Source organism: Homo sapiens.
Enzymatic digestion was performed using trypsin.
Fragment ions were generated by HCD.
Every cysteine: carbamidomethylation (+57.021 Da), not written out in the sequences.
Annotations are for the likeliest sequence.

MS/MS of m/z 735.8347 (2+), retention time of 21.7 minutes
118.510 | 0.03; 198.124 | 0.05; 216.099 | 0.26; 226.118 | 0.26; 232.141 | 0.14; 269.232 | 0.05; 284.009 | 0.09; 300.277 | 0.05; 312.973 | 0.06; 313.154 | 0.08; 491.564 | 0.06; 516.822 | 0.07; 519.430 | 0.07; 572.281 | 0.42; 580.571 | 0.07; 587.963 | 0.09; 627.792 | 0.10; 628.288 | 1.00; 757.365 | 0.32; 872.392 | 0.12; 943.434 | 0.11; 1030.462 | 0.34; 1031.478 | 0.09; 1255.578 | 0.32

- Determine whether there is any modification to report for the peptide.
  Yes, this peptide carries deamidation on N7.

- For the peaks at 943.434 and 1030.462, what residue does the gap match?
  The spacing of 87.028 matches serine (S), whose residue mass is 87.032.

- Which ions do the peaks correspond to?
  232.14 (y2) | 572.28 (y5) | 757.37 (y7) | 872.39 (y8) | 943.43 (y9) | 1030.46 (y10) | 1255.58 (y12) | 628.29 (y12^2+) | 216.10 (b2) | 313.15 (b3) | 198.12 (int. QP-28) | 226.12 (int. QP)

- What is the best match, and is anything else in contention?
  1) SQPQSAN(+0.98)GQPQDGR	99%

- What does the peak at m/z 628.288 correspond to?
  Peak m/z 628.288 -> y12^2+: the last 12 residues (PQSANGQPQDGR), charge 2+.

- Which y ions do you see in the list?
  y2, y5, y7, y8, y9, y10 and y12.

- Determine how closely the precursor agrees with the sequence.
  Calculation gives m/z 735.8320, hence an error of +3.6 ppm.

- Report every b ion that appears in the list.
  b2 and b3.